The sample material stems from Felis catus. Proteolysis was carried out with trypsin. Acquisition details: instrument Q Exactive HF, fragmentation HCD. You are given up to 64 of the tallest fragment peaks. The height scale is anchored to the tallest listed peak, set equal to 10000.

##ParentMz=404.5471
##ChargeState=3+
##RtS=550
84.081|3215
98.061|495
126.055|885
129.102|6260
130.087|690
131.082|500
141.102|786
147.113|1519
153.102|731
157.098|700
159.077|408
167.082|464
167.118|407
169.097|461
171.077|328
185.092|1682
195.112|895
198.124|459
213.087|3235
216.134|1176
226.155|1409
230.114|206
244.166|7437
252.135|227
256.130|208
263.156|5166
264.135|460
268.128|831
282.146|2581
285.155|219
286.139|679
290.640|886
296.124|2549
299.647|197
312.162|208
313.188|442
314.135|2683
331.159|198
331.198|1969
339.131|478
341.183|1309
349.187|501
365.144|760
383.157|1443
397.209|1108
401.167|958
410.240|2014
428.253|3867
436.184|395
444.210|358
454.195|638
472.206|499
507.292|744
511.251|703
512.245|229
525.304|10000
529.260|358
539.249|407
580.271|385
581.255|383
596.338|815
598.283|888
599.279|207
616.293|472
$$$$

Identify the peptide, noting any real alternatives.
#1 SKPDTSAPPSPK (very high, 99%)

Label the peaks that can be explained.
K-NH3 immonium at 84.081 | y1-H2O at 129.102 | y1-NH3 at 130.087 | SA-CO internal at 131.082 | AP-CO internal at 141.102 | y1 at 147.113 | b3^2+ at 157.098 | SA internal at 159.077 | PS-H2O internal at 167.082 | PP-CO internal at 167.118 | AP internal at 169.097 | PS internal at 185.092 | PP internal at 195.112 | b2-H2O at 198.124 | PD internal at 213.087 | b2 at 216.134 | y2-H2O at 226.155 | y2 at 244.166 | b5-H2O^2+ at 256.130 | y5^2+ at 263.156 | PPS-H2O internal at 264.135 | PPS internal at 282.146 | PDT-H2O internal at 296.124 | b6-H2O^2+ at 299.647 | b3 at 313.188 | PDT internal at 314.135 | y3 at 331.198 | KPD internal at 341.183 | PDTS internal at 401.167 | y4-H2O at 410.240 | y4 at 428.253 | PDTSA internal at 472.206 | y5-H2O at 507.292 | b5-H2O at 511.251 | y5 at 525.304 | b5 at 529.260 | y6 at 596.338 | b6-H2O at 598.283 | b6 at 616.293

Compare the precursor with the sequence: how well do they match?
The m/z calculates to 404.5471, so the error is +0.1 ppm.

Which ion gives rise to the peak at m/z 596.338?
m/z 596.338 represents y6, namely the last 6 residues (APPSPK), charge 1+.

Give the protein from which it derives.
Calnexin (CANX, A0ABI7ZKC6), residues 47 to 58.

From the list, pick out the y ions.
y1, y2, y3, y4, y5 and y6.